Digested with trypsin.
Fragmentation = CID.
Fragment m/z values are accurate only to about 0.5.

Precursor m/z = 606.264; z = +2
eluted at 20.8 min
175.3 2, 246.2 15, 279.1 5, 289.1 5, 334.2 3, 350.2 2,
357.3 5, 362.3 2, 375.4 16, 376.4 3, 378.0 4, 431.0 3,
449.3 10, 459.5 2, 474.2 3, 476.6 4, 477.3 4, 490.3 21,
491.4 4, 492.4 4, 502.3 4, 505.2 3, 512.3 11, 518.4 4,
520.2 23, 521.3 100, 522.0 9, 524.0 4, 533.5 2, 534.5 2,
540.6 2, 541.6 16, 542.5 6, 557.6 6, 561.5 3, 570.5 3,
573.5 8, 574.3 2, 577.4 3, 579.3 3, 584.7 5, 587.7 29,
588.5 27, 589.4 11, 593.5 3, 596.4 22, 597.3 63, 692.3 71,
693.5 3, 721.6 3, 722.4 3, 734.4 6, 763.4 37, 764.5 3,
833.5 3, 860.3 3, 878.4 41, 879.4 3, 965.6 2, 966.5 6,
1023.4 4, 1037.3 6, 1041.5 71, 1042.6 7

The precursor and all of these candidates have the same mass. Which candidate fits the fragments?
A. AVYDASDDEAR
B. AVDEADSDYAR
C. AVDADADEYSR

A, sequence AVYDASDDEAR.

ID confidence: high, 99%
Labelled peaks:
y1 +R	175.3
y2 +A	246.2
y3 +E	375.4
y4 +D	490.3
y6 +SD	692.3
y7 +A	763.4
y8 +D	878.4
y9 +Y	1041.5
y9^2	521.3
b3 +AVY	334.2
b4 +D	449.3
b5 +A	520.2
b7 +SD	722.4
b9 +DE	966.5
y3-H2O	357.3
y8-H2O	860.3
y9-H2O	1023.4
y9-H2O^2	512.3
b5-H2O	502.3
a6	579.3
prec-H2O^2	597.3
y3 13C	376.4
y4 13C	491.4
y7 13C	764.5
y8 13C	879.4
y9 13C	1042.6